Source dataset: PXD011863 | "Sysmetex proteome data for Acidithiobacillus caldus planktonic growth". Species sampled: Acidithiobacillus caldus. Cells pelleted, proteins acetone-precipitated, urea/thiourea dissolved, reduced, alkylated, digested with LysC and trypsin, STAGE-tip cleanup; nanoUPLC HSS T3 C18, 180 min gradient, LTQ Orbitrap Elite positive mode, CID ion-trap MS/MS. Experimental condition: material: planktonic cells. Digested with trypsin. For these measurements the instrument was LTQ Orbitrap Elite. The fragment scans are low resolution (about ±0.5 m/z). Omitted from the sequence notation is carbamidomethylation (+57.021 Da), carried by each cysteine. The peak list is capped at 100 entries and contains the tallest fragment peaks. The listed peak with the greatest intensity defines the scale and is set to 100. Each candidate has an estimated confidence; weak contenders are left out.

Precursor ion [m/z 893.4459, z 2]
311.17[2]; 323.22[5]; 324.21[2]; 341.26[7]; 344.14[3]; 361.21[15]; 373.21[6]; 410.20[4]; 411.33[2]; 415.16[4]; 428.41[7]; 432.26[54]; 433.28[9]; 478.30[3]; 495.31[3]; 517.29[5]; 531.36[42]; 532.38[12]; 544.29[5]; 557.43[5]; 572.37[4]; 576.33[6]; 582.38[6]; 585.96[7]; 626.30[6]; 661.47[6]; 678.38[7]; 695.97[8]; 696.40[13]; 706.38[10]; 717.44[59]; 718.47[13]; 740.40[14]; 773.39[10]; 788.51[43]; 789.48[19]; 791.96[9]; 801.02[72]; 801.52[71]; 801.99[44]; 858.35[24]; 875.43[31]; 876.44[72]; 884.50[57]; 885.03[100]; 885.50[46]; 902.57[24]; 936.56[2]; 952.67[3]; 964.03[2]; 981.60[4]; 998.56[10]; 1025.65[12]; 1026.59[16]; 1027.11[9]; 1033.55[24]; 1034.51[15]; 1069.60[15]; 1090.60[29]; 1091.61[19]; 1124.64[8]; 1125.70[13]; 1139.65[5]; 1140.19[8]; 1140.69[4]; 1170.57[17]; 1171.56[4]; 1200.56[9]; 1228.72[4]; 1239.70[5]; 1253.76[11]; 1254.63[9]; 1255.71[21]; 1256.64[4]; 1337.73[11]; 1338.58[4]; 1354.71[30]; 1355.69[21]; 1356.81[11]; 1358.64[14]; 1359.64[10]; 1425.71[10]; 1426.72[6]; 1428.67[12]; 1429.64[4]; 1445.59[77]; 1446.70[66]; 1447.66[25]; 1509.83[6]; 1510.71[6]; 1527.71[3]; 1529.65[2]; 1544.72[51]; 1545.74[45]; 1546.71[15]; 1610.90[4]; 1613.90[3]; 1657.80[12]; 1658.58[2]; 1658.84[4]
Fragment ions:
323.22	b3-H2O
341.26	b3
344.14	y2-NH3
361.21	y2
410.20	b4-H2O
415.16	y3-NH3
428.41	b4
432.26	y3
433.28	y3 iso1
517.29	y8 2+
531.36	y4
532.38	y4 iso1
582.38	b6
678.38	b7-H2O
696.40	b7
717.44	y5
718.47	y5 iso1
788.51	y6
789.48	y6 iso1
902.57	y7
981.60	b10-NH3
998.56	b10
1033.55	y8
1034.51	y8 iso1
1069.60	b11
1090.60	y9
1091.61	y9 iso1
1255.71	b12
1256.64	b12 iso1
1337.73	b13-NH3
1338.58	b13-NH3 iso1
1354.71	b13
1355.69	b13 iso1
1358.64	y12
1359.64	y12 iso1
1425.71	b14
1426.72	b14 iso1
1428.67	y13-NH3
1429.64	y13-NH3 iso1
1445.59	y13
1446.70	y13 iso1
1527.71	y14-NH3
1544.72	y14
1545.74	y14 iso1
1657.80	y15
Rank 1: KIVSD(-h2o)GNGMNAWVAWR - strong, 85%
Formula: C80H120N24O21S
Matched intensity: 51%
Organism: Gallus gallus
Precursor neutral mass: 1784.877 Da
Order not fixed by the main ion series: D5-G6, W15-R16